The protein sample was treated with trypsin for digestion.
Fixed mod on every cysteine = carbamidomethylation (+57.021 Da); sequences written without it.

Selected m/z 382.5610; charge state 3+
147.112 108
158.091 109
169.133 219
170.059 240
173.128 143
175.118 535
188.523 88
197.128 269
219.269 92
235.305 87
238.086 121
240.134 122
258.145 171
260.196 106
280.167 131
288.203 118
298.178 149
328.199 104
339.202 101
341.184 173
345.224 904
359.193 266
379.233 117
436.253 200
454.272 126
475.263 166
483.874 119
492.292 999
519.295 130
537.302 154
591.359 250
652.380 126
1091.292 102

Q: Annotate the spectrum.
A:
175.118 y_1 +R
288.203 y_2 +I
345.224 y_3 +G
492.292 y_4 +F
591.359 y_5 +V
258.145 b_2 +EK
158.091 y_1-NH3
328.199 y_3-NH3
475.263 y_4-NH3
240.134 b_2-H2O
436.253 b_4-H2O
537.302 b_5-H2O
169.133 internal PV-CO
197.128 internal PV
280.167 internal PVT-H2O
298.178 internal PVT

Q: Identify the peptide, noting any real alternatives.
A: EKPVTVFGIR (confidence 99%)

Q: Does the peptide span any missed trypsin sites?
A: Zero.

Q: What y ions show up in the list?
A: y1, y2, y3, y4 and y5.

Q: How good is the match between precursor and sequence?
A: From the calculated m/z, 382.5608, an error of +0.6 ppm follows.

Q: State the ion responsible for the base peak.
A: m/z 492.292, ion y_4, the last 4 residues (FGIR), charge 1+.